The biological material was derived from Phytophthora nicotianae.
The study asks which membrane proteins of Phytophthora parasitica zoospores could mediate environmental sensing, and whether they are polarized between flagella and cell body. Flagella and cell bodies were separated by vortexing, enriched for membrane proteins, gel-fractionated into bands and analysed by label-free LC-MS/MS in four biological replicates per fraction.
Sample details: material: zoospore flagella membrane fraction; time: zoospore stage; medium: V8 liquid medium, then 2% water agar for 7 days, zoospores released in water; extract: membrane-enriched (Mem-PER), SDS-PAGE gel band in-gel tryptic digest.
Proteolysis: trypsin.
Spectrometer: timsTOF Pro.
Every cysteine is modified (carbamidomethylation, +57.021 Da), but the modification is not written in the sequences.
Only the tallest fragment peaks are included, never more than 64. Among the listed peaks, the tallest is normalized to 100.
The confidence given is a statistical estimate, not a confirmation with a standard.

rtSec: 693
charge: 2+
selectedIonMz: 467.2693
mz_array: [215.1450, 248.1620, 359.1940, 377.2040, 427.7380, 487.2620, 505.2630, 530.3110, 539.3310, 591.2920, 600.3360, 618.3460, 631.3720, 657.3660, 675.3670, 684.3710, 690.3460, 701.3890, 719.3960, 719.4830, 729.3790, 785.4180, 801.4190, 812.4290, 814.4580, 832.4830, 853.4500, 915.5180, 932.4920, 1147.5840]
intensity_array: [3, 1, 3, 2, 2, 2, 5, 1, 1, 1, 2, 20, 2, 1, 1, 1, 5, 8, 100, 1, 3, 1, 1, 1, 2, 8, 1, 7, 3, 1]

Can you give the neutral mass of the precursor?
That works out to 932.524 Da: (m/z − 1.00728) × 2.

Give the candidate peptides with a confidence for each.
TLTLQETK (confidence 0.99)

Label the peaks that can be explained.
y2 at 248.1620, y3-H2O at 359.1940, y3 at 377.2040, y4 at 505.2630, y5-H2O at 600.3360, y5 at 618.3460, y6-H2O at 701.3890, y6 at 719.3960, y7 at 832.4830

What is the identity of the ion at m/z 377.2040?
The identity of the m/z 377.2040 peak is y3: the last 3 residues (ETK), charge 1+.

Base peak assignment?
The peak at m/z 719.3960 comes from y6, that is, the last 6 residues (TLQETK), charge 1+.

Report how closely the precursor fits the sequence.
Calculated m/z 467.2662 implies an error of +6.6 ppm.